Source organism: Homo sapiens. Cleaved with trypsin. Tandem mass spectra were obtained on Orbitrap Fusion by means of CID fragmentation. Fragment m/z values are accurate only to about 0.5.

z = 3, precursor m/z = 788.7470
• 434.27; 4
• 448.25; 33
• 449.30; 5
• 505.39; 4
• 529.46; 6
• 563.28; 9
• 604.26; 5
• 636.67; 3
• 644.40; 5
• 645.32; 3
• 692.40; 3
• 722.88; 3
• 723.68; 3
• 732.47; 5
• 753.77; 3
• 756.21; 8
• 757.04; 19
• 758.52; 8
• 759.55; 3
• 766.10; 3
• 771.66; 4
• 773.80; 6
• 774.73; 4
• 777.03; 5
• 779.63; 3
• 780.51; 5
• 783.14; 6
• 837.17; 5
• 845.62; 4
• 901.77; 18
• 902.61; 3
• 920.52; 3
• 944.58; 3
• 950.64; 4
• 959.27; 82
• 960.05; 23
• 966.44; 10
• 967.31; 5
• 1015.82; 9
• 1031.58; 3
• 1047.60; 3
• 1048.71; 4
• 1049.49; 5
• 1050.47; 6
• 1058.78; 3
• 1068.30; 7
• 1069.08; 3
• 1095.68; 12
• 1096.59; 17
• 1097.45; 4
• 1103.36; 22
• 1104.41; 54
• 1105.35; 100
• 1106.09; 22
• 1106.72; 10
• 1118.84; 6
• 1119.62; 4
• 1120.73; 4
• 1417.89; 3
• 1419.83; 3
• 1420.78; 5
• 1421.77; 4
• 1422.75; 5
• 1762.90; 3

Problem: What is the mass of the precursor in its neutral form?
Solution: 2363.219 Da, where the mass equals 3 times (m/z − 1.00728).

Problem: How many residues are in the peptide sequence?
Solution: Its length is 17 residues.

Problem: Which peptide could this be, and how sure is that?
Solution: (+304.21)-EAVQLVNTREEVEDLC(+57.02)R (prob. 0.99)

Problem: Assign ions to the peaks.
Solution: 959.27 = b14++, 448.25 = y3, 901.77 = b13++, 1095.68 = b16++, 966.44 = y16++, 1015.82 = b15++, 563.28 = y4, 1049.49 = y8, 837.17 = b12++, 732.47 = b4, 449.30 = y3 isotope, 1420.78 = y11, 604.26 = b3, 1421.77 = y11 isotope, 845.62 = b5, 505.39 = b2, 434.27 = b1, 1058.78 = b7, 920.52 = y7, 944.58 = b6, 692.40 = y5, 722.88 = b10++